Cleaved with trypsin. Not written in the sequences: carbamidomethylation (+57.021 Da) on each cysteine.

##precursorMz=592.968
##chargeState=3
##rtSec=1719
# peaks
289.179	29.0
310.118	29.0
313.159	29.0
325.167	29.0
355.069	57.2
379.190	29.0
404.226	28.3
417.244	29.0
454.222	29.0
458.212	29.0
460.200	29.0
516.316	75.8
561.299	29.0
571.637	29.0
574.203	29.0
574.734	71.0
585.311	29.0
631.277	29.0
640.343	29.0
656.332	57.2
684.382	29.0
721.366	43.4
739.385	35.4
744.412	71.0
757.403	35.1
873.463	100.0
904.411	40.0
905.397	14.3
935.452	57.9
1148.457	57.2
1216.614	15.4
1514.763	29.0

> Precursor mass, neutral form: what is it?
1775.882 Da, found by subtracting 1.00728 from the m/z and multiplying the difference by 3.

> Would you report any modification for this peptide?
Yes. What should be reported: oxidation on M8.

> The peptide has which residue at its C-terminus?
K, that is, lysine.

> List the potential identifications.
LGREEATM[Oxidation]EDIVQAAK
Probability correct: 0.99
Runners-up: none in contention

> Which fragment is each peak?
y3 = 289.179, y4 = 417.244, y5 = 516.316, y7 = 744.412, y8 = 873.463, y10++ = 561.299, b5 = 585.311, b6 = 656.332, b7 = 757.403, b7++ = 379.190, b8 = 904.411, b10 = 1148.457, b10++ = 574.734, b11++ = 631.277, b7-H2O = 739.385